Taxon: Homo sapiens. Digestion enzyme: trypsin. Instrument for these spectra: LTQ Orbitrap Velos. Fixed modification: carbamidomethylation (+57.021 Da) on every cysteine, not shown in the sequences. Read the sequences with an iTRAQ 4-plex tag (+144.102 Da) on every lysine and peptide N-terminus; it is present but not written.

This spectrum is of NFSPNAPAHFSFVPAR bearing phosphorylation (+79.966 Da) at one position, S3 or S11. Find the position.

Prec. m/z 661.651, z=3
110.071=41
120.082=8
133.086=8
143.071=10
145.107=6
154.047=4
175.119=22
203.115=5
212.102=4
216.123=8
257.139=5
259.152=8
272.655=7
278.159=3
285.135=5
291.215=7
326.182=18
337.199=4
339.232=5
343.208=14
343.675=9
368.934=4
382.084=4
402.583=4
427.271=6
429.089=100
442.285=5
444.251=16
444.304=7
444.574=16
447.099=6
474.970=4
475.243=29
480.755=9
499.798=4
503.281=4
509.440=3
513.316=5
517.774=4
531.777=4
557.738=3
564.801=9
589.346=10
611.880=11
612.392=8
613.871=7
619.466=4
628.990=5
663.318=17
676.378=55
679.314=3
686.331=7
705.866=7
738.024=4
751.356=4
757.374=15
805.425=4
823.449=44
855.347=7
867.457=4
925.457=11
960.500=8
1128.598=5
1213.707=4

The peptide is NFS[+79.9663]PNAPAHFSFVPAR, with the modification on S3. Placement on S3 fits y8^2 at 480.755, y6 at 676.378 and y7 at 823.449; placement on S11 does not.

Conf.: high
Peaks accounted for: y1 +R = 175.119 | y3 +PA = 343.208 | y4 +V = 442.285 | y5 +F = 589.346 | y6 +S = 676.378 | y7 +F = 823.449 | y8 +H = 960.500 | y8^2 = 480.755 | y10 +PA = 1128.598 | y10^2 = 564.801 | y13^2 +PNA = 705.866 | b1 +N = 259.152 | b6 = 855.347 | y3-17 = 326.182 | y7-18 = 805.425 | b3-98 = 475.243 | b5-98 = 686.331 | b6-98 = 757.374 | b8-98 = 925.457 | precursor-98^3 = 628.990 | internal PN = 212.102 | internal HF-28 = 257.139 | internal HF = 285.135 | H immonium = 110.071 | F immonium = 120.082 | intact tag = 145.107